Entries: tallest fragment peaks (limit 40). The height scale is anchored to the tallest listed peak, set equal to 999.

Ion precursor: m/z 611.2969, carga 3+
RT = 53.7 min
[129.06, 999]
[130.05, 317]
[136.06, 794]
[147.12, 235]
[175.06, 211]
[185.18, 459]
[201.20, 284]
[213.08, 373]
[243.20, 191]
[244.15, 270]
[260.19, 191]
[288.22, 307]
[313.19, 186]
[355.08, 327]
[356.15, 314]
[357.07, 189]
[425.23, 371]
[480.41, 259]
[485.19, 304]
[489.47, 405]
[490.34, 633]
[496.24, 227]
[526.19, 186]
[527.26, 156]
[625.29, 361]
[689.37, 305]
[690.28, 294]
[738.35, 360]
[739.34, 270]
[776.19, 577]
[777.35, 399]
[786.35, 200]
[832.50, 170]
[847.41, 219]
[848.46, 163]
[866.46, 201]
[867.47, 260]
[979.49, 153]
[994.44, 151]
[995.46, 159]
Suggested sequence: QGTQEYMQQLEAHLR
Assignment confidence: 0.99
PTMs: none
Molecular formula: C77H122N24O26S
Mass error: +0.3 ppm
Bonds covered: 8 of 14
Source protein: Enhancer of mRNA-decapping protein 4 (edc4.S, A0A8J0V5Y7)
Protein positions: 1132-1146
Taxon: Xenopus laevis
Residues the ladder does not order: Q1-M7
Marked peaks: y_1+ = 175.06, y_2+ = 288.22, y_3+ = 425.23, y_3++ = 213.08, y_4+ = 496.24, y_5+ = 625.29, y_5++ = 313.19, y_6+ = 738.35, y_7+ = 866.46, y_8+ = 994.44, b_5-H2O+ = 526.19, immonium Y = 136.06

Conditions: Sample organism: Xenopus laevis. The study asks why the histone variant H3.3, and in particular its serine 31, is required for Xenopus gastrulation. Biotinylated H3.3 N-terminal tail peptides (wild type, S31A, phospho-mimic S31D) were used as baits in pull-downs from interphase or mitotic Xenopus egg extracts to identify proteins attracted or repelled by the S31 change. Sample conditions: material: egg extract; extract: biotinylated H3.3 N-terminal tail peptide pull-down, streptavidin beads. Proteins were cut into peptides with trypsin. Instrument = Orbitrap Fusion; fragmentation = HCD. Expect fragment mass errors of up to 0.5 m/z.